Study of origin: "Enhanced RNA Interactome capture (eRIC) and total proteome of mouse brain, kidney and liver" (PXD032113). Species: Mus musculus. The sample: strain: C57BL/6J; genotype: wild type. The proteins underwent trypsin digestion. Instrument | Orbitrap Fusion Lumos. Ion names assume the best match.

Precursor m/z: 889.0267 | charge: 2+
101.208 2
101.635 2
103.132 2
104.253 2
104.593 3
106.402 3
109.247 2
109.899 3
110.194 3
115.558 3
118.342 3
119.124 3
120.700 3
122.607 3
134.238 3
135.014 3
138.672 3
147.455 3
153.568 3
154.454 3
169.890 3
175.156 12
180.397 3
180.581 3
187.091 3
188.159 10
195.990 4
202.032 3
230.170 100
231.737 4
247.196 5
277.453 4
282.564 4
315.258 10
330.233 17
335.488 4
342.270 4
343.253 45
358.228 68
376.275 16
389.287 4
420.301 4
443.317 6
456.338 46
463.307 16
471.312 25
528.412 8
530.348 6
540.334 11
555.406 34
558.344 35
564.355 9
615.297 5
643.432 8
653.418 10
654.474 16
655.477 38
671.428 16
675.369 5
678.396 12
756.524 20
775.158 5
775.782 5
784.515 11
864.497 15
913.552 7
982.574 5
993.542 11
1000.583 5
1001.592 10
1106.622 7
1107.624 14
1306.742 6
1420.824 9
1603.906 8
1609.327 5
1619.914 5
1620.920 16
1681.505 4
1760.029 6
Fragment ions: 376.275: y1 +K[TMT6plex], 463.307: y2 +S, 564.355: y3 +T, 678.396: y4 +N, 864.497: y6 +SV, 993.542: y7 +E, 1106.622: y8 +L, 1306.742: y10 +SI, 358.228: b1 +[TMT6plex]-Q, 471.312: b2 +I, 558.344: b3 +S, 671.428: b4 +I, 784.515: b5 +L, 913.552: b6 +E, 1000.583: b7 +S, 540.334: b3-H2O, 653.418: b4-H2O, 982.574: b7-H2O, 330.233: a1, 443.317: a2, 530.348: a3, 643.432: a4, 230.170: tag ion
Rank 1: [TMT6plex]-QISILESVNTSK[TMT6plex] (99%)
Elemental formula: C72[13C]8H139N17[15N]2O25; Intensity explained: 49%; Bond coverage: 11 of 11; Protein: E3 UFM1-protein ligase 1 (Ufl1, Q8CCJ3); Precursor neutral mass: 1776.039 Da; Order not fixed by the main ion series: none